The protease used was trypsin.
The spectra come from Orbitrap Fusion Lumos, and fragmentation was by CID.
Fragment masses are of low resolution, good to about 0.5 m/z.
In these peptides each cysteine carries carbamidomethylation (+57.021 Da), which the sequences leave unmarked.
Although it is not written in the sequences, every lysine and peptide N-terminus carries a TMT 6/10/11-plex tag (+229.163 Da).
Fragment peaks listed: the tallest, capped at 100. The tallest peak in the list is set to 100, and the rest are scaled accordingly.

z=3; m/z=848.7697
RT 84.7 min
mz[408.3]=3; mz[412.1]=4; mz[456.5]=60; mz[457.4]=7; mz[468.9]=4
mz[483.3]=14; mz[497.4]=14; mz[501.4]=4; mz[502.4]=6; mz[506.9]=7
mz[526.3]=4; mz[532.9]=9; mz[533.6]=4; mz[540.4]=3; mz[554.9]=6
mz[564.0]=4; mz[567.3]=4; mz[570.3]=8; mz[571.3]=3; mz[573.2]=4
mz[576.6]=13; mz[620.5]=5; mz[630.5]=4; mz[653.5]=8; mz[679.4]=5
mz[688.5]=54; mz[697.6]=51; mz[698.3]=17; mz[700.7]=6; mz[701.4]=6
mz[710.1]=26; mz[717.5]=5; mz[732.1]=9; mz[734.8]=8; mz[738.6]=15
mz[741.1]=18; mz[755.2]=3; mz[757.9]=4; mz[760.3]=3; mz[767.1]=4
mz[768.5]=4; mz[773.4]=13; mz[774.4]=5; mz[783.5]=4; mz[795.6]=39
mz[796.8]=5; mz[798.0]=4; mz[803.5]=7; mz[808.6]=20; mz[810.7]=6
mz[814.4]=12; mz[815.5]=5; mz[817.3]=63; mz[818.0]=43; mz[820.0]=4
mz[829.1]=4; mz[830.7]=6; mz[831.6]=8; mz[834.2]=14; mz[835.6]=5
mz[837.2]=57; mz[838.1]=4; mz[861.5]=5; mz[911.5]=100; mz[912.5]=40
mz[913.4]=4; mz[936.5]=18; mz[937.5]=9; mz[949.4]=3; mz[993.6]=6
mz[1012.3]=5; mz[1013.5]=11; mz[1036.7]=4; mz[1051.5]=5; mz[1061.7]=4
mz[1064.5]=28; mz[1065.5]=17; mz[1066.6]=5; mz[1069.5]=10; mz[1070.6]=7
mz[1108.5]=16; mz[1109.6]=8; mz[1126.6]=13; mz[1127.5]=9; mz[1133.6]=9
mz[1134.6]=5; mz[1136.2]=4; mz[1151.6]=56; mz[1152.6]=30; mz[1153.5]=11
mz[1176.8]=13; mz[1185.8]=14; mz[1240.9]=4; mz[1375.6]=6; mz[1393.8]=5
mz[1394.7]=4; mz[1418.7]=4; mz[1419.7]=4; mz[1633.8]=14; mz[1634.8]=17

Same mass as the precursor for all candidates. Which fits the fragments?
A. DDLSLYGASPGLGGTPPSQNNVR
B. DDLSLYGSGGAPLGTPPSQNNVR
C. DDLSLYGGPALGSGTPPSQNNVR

DDLSLYGASPGLGGTPPSQNNVR, listed as A.

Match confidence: 0.99
Fragment matches:
ion	m/z
y8^2	456.5
b7^2	497.4
y4	502.4
b8^2	532.9
y11^2	564.0
b3	573.2
y12^2	620.5
y5	630.5
b11^2	653.5
y14-18^2	688.5
y14^2	697.6
b12^2	710.1
y6	717.5
y15-18^2	732.1
b13^2	738.6
y15^2	741.1
b5	773.4
b5 M+1	774.4
b15-18^2	808.6
y7	814.4
y7 M+1	815.5
b15^2	817.3
y8	911.5
y8 M+1	912.5
b6	936.5
b6 M+1	937.5
b7	993.6
y10-18	1051.5
b8	1064.5
b8 M+1	1065.5
y10	1069.5
y10 M+1	1070.6
y11-18	1108.5
y11-18 M+1	1109.6
y11	1126.6
y11 M+1	1127.5
b9-18	1133.6
b9-18 M+1	1134.6
b21^2	1136.2
b9	1151.6
b9 M+1	1152.6
b22-18^2	1176.8
b22^2	1185.8
y14	1393.8
y14 M+1	1394.7
b12	1418.7
b12 M+1	1419.7
b15	1633.8
b15 M+1	1634.8